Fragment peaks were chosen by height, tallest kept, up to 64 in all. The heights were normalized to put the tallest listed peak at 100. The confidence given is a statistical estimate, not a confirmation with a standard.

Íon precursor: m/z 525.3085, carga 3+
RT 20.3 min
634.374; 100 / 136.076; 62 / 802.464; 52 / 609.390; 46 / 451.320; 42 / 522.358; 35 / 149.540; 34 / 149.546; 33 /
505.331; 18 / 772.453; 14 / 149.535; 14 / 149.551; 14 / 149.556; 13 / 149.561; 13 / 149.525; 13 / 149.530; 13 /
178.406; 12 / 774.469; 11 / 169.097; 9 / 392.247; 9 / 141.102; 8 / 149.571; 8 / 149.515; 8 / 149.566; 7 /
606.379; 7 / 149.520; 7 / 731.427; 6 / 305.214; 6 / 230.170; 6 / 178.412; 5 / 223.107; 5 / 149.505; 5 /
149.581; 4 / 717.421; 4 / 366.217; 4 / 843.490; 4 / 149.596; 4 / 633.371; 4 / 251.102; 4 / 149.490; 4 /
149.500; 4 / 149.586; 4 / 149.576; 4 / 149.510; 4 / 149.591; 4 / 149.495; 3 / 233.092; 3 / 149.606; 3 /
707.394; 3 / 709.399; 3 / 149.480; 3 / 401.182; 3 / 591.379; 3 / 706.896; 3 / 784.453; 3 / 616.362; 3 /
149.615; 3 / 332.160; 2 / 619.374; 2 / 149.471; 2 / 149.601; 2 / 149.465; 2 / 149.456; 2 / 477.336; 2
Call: (tmtpro)-SLEPAYSAK(tmtpro)
Confidence in the match: 99%
Modifications: a TMTpro tag on the N-terminus and a TMTpro tag on K9 | Precursor mass error: +1.8 ppm | Matched intensity: 62% | Precursor neutral mass: 1572.904 Da | Cleavage: one end was not made by the enzyme | Stretches of unproven order: none
Interpreted peaks: Y immonium = 136.076, internal-PA-CO = 141.102, internal-PA = 169.097, internal-YS-CO = 223.107, internal-YS-H2O = 233.092, internal-YS = 251.102, tag ion = 305.214, internal-PAY = 332.160, b1 = 392.247, y1 = 451.320, a2 = 477.336, b2 = 505.331, y2 = 522.358, y3-H2O = 591.379, a3 = 606.379, y3 = 609.390, b3-H2O = 616.362, b3 = 634.374, b4 = 731.427, y4 = 772.453, a5 = 774.469, b5-H2O = 784.453, b5 = 802.464, y5 = 843.490

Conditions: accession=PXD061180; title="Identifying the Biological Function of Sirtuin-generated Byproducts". This one is from Homo sapiens. Recorded for this sample: strain: HCT116; material: cell lysate; extract: soluble fraction after 48-58 °C heat gradient; multiplexed treatments: water control, O-acetyl-ADP-ribose, ADP-ribose, nicotinamide, NAD, AMP (1 mM each). For digestion, trypsin was used. Fragment spectra were generated by HCD and measured on Orbitrap Fusion Lumos.